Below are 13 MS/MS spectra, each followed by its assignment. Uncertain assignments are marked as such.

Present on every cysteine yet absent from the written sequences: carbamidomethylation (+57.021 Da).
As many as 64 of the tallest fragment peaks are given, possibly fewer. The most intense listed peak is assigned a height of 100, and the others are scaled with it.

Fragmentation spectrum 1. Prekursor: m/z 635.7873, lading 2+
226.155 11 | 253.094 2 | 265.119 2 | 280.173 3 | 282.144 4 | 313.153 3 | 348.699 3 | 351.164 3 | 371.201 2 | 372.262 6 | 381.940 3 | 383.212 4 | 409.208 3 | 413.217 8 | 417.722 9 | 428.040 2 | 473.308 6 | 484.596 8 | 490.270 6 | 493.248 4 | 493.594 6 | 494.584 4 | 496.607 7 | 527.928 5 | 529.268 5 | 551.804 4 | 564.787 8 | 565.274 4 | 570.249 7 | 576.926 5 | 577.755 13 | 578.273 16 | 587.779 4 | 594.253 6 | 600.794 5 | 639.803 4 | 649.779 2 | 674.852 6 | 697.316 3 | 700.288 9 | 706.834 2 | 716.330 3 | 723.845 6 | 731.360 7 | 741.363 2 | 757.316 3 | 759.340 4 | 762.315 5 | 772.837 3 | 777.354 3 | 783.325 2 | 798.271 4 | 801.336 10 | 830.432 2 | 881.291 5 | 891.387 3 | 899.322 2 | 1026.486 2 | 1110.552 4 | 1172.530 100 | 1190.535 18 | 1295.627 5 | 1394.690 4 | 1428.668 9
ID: RTS(+79.97)EEDTPKK (possible); RT(+79.97)SEEDTPKK (possible)
Fragment annotation (first sequence): 801.336 = b7-H3PO4 | 700.288 = b6-H3PO4 | 473.308 = y4 | 372.262 = y3 | 881.291 = b7-H2O | 798.271 = b6 | 1026.486 = b9-H3PO4 | 899.322 = b7

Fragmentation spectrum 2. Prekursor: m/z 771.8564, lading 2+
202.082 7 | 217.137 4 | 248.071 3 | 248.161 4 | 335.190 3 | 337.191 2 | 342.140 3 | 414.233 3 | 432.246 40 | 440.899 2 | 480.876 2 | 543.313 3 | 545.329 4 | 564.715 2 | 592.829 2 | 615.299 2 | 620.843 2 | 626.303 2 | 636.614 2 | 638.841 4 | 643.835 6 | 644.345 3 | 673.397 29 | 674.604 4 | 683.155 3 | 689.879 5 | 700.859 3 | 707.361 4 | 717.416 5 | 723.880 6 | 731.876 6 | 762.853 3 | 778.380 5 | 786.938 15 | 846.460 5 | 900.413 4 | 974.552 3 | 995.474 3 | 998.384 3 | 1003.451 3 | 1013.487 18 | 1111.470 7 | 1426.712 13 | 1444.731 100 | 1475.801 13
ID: TGNS(+79.97)EKETALPSTK (probable)
Fragment annotation: 432.246 = y4 | 1013.487 = b10-H3PO4 | 1111.470 = b10 | 643.835 = y12-H3PO4 2+ | 717.416 = y7 | 846.460 = y8 | 248.161 = y2 | 545.329 = y5 | 900.413 = b9-H3PO4 | 974.552 = y9 | 762.853 = prec-H2O 2+ | 998.384 = b9 | 335.190 = y3 | 342.140 = b4-H3PO4 | 414.233 = y4-H2O

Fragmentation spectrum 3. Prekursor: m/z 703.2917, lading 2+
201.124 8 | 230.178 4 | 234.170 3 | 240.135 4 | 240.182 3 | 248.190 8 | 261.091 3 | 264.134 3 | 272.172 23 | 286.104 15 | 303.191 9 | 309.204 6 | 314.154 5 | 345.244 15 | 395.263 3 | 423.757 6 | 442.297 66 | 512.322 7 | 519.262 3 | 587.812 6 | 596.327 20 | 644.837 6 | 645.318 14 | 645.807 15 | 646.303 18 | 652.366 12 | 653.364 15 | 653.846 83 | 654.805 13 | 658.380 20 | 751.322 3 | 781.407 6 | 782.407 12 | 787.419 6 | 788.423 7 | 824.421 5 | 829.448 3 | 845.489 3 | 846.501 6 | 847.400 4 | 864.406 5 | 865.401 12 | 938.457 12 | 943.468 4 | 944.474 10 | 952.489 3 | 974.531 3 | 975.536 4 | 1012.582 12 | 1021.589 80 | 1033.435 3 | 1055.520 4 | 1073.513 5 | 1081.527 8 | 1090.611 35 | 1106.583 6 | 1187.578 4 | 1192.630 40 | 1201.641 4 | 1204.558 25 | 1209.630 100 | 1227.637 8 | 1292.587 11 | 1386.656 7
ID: KEQS(+79.97)EVSVS(+79.97)PR (unlikely); KEQS(+79.97)EVS(+79.97)VSPR (unlikely); KEQSEVS(+79.97)VS(+79.97)PR (unlikely)
Fragment annotation (first sequence): 272.172 = y2 | 240.135 = b2-H2O

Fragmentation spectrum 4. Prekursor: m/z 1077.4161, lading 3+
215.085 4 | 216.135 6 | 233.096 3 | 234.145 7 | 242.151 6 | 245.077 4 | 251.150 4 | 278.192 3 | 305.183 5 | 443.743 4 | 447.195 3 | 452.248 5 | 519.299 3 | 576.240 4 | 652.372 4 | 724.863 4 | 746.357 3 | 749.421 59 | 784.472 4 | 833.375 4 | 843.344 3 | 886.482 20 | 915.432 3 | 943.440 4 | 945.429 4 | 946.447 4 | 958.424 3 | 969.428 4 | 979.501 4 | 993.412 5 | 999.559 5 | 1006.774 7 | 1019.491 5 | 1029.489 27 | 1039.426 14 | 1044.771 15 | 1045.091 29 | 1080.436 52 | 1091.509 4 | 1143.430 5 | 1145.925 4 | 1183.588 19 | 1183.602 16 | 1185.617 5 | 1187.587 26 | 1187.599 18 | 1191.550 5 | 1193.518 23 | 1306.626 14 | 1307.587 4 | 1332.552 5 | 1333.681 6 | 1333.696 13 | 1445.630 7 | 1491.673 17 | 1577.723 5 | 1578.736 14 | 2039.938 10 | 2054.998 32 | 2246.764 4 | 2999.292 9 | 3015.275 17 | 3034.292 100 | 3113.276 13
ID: KS(+79.97)GVSS(+79.97)DNEDDDDEEDGNYLHPSLFASK (unlikely); KS(+79.97)GVS(+79.97)SDNEDDDDEEDGNYLHPSLFASK (unlikely); KSGVS(+79.97)S(+79.97)DNEDDDDEEDGNYLHPSLFASK (unlikely)
Fragment annotation (first sequence): 749.421 = y7 | 886.482 = y8 | 1044.771 = prec-H3PO4 3+ | 1333.696 = y12 | 234.145 = y2 | 216.135 = y2-H2O | 452.248 = y4 | 999.559 = y9 | 305.183 = y3 | 652.372 = y6 | 443.743 = y8 2+ | 724.863 = y13 2+ | 2246.764 = b20-H3PO4

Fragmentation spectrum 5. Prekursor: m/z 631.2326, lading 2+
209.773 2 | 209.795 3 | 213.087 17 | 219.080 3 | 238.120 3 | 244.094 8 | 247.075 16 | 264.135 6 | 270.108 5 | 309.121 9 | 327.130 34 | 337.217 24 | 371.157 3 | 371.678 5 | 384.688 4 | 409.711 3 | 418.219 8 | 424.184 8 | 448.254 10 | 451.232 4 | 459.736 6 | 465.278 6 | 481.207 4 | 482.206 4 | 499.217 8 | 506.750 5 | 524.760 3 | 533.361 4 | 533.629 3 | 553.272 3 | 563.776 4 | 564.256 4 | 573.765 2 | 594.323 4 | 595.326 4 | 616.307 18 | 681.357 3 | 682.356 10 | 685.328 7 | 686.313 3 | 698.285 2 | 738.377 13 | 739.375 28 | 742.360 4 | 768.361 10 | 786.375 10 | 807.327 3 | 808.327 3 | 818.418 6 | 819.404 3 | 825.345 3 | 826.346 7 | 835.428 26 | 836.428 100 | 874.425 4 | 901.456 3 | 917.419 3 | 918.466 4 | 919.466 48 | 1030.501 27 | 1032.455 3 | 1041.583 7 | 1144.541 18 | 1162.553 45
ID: MDMTS(+79.97)PEQSR (likely); MDMT(+79.97)SPEQSR (unlikely)
Fragment annotation (first sequence): 616.307 = y5 | 247.075 = b2 | 786.375 = y7-H3PO4 | 685.328 = y6-H3PO4 | 219.080 = a2 | 917.419 = y8-H3PO4 | 1032.455 = y9-H3PO4

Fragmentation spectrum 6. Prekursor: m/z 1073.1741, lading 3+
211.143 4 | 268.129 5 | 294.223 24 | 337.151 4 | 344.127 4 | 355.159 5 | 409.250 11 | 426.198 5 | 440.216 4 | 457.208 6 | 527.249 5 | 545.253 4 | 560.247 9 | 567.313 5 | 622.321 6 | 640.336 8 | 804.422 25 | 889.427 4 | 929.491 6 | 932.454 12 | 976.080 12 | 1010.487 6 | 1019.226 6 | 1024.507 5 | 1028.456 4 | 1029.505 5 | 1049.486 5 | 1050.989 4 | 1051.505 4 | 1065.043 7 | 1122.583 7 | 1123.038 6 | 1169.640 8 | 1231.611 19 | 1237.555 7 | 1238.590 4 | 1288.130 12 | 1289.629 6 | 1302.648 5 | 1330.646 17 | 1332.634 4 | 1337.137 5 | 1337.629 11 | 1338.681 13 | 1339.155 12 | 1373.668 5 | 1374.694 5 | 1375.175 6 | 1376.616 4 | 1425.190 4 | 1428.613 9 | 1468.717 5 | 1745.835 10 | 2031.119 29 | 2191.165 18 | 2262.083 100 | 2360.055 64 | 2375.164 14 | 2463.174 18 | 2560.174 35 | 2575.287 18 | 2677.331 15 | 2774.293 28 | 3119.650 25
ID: SPSTATLSLPSLEAYRDPSCLS(+79.97)PASSLSSR (possible)
Fragment annotation: 2262.083 = y21-H3PO4 | 2360.055 = y21 | 2560.174 = y23 | 2774.293 = y25 | 804.422 = y8 | 1231.611 = y23-H3PO4 2+ | 2575.287 = y24-H3PO4 | 1330.646 = y13-H3PO4 | 2375.164 = y22-H3PO4 | 1338.681 = y25-H3PO4 2+ | 1288.130 = y24-H3PO4 2+ | 1337.629 = y24 2+ M+1 | 1428.613 = y13 | 640.336 = b7-H2O | 426.198 = b5-H2O | 355.159 = b4-H2O | 527.249 = b6-H2O | 1337.137 = y24 2+ | 211.143 = int LP | 545.253 = b6

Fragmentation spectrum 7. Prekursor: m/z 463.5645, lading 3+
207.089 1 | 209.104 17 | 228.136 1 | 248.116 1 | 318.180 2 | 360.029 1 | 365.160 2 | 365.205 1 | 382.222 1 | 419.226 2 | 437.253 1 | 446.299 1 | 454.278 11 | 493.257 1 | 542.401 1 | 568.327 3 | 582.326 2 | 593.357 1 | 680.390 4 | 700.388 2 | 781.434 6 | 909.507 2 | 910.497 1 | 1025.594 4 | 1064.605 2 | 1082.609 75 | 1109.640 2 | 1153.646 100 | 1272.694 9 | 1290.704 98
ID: HAGVQTSRPIS(+79.97)R (likely); HAGVQTS(+79.97)RPISR (unlikely)
Fragment annotation (first sequence): 1153.646 = y11-H3PO4 | 1082.609 = y10-H3PO4 | 209.104 = b2 | 454.278 = y4-H3PO4 | 1025.594 = y9-H3PO4 | 419.226 = b8 2+ | 228.136 = int VQ | 493.257 = b5 | 248.116 = b3-H2O

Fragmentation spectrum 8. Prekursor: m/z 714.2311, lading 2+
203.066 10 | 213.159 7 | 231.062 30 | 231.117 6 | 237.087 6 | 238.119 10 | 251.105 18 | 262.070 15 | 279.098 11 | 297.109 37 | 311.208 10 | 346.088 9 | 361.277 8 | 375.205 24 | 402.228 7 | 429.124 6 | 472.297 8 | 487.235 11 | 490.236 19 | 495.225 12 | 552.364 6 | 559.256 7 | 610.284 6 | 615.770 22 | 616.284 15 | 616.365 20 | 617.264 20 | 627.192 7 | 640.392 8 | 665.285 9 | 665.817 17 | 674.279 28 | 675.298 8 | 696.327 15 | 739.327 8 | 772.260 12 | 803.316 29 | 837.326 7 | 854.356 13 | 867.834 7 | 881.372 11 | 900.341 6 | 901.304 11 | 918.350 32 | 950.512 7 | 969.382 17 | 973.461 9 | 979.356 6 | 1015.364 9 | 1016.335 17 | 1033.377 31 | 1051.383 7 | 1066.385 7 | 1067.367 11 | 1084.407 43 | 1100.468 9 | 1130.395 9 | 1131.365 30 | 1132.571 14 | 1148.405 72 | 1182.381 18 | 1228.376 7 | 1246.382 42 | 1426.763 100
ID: KVM(+15.99)DS(+79.97)DEDDDY (confident)
Fragment annotation: 1148.405 = b10-H3PO4 | 1246.382 = b10 | 297.109 = y2 | 918.350 = b8-H3PO4 | 1033.377 = b9-H3PO4 | 1131.365 = b9 | 803.316 = b7-H3PO4 | 674.279 = b6-H3PO4 | 375.205 = b3 | 490.236 = b4 | 1182.381 = b10-CH4SO | 1016.335 = b8 | 772.260 = b6 | 1067.367 = b9-CH4SO | 279.098 = y2-H2O | 901.304 = b7 | 311.208 = b3-CH4SO | 346.088 = int DDD | 1228.376 = b10-H2O | 559.256 = b5-H3PO4

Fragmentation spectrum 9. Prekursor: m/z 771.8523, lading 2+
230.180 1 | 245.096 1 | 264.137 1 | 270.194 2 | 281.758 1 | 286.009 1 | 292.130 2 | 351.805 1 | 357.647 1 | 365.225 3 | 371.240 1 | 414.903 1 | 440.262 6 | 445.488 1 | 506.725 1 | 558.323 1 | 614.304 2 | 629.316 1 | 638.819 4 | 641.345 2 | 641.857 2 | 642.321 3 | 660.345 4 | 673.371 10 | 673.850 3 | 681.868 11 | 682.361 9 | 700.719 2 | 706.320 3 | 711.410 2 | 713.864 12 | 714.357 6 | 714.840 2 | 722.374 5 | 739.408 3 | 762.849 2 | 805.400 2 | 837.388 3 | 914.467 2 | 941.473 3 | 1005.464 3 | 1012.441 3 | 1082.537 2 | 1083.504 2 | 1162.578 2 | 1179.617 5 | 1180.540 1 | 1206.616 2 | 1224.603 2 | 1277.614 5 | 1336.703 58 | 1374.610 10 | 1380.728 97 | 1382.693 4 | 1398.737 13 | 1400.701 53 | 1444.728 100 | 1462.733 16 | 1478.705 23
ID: RLTS(+79.97)AEVPM(+15.99)ATDR (probable)
Fragment annotation: 440.262 = b4-H3PO4 | 837.388 = b7 | 739.408 = b7-H3PO4 | 706.320 = y6 | 1005.464 = y9 | 642.321 = y6-CH4SO | 941.473 = y9-CH4SO | 805.400 = y7 | 762.849 = prec-H2O 2+ | 270.194 = b2 | 371.240 = b3

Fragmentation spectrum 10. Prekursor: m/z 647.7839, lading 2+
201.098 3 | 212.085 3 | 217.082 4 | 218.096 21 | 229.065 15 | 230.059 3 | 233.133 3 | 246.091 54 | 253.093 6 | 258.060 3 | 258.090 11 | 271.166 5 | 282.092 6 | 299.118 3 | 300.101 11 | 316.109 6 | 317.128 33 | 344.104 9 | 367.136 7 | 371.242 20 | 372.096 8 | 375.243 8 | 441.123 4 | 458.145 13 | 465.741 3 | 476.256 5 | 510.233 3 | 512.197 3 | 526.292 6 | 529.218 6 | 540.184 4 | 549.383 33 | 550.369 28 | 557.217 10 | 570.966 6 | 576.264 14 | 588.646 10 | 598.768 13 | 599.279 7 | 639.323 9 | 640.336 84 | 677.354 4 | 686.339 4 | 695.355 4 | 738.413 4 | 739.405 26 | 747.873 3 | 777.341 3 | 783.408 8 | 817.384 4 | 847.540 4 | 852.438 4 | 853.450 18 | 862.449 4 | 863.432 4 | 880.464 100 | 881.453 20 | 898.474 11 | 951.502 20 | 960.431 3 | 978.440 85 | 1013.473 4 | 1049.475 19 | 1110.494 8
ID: NMAPSQQS(+79.97)PVR (probable)
Fragment annotation: 880.464 = y8-H3PO4 | 978.440 = y8 | 246.091 = b2 | 317.128 = b3 | 218.096 = a2 | 371.242 = y3 | 951.502 = y9-H3PO4 | 1049.475 = y9 | 229.065 = b2-NH3 | 300.101 = b3-NH3 | 783.408 = y7-H3PO4 | 476.256 = y9-H3PO4 2+ | 960.431 = y8-H2O | 299.118 = b3-H2O

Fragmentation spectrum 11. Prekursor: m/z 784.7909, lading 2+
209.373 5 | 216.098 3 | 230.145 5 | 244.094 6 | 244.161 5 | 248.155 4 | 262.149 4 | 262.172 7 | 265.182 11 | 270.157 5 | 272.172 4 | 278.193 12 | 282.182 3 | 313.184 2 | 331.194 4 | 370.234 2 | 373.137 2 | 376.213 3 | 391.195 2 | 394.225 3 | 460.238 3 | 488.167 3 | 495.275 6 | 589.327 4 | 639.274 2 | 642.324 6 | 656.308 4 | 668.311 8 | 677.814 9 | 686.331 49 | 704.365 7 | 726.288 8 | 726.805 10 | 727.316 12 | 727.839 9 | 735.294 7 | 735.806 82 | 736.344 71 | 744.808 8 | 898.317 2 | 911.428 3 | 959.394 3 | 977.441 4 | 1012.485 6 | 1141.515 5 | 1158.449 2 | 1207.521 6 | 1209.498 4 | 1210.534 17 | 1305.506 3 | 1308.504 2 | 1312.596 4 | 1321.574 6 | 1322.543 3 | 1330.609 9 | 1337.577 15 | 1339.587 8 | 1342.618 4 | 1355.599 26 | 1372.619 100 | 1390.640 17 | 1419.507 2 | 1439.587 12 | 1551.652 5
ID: GRRS(+79.97)SDT(+79.97)EEESR (unlikely); GRRSS(+79.97)DT(+79.97)EEESR (unlikely); GRRS(+79.97)S(+79.97)DTEEESR (unlikely)
Fragment annotation (first sequence): 735.806 = prec-H3PO4 2+ | 262.149 = y2 | 370.234 = b3 | 391.195 = y3

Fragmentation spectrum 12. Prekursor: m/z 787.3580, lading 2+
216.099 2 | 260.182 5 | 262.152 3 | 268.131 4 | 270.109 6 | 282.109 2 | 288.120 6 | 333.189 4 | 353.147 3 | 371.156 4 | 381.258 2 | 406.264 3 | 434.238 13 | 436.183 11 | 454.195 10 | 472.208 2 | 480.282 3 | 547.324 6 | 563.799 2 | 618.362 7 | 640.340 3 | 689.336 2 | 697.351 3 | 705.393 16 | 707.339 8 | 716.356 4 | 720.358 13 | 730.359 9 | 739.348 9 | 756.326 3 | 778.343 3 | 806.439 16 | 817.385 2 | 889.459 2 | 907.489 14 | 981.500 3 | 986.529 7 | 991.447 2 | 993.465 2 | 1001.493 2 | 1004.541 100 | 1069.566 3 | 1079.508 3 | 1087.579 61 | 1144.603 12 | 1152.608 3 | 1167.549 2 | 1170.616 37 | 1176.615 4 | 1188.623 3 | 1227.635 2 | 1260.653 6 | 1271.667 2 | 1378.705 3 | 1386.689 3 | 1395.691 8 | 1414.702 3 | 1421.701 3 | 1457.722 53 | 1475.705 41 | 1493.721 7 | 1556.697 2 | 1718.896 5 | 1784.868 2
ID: ADTTT(+79.97)PTTSAITASR (confident)
Fragment annotation: 1004.541 = y10 | 1087.579 = y11-H3PO4 | 705.393 = y7 | 806.439 = y8 | 907.489 = y9 | 434.238 = y4 | 618.362 = y6 | 986.529 = y10-H2O | 288.120 = b3 | 270.109 = b3-H2O | 547.324 = y5 | 333.189 = y3 | 371.156 = b4-H2O | 1188.623 = y12-H3PO4 | 262.152 = y2 | 472.208 = b5-H3PO4 | 1167.549 = y11-H2O

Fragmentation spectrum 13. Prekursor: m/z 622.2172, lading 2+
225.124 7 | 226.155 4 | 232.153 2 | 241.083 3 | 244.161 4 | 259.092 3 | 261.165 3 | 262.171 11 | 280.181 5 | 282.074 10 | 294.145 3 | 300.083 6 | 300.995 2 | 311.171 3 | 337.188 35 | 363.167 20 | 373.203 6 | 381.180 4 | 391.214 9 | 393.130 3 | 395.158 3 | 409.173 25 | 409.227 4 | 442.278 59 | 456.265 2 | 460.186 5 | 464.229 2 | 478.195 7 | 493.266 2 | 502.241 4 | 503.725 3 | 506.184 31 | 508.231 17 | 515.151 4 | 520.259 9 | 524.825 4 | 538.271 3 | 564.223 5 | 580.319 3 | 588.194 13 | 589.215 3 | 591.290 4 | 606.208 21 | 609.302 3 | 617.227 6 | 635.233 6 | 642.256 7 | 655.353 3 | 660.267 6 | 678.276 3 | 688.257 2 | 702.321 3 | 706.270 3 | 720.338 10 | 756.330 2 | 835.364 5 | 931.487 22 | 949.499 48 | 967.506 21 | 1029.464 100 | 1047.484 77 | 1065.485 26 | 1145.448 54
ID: YDEM(+15.99)VES(+79.97)M(+15.99)K (probable)
Fragment annotation: 363.167 = y3-H3PO4 | 591.290 = y5-H3PO4 | 294.145 = y2

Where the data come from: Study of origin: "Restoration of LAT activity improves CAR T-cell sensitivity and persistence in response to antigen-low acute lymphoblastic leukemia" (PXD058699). The sample comes from Homo sapiens. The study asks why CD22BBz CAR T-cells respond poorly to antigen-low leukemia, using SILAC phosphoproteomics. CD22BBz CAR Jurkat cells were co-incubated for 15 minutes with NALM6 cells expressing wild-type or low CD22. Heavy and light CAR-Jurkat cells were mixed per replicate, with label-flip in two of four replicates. Proteolysis was carried out with trypsin. For these measurements the instrument was Q Exactive HF-X. Note that fragments of known charge are reported as if singly charged.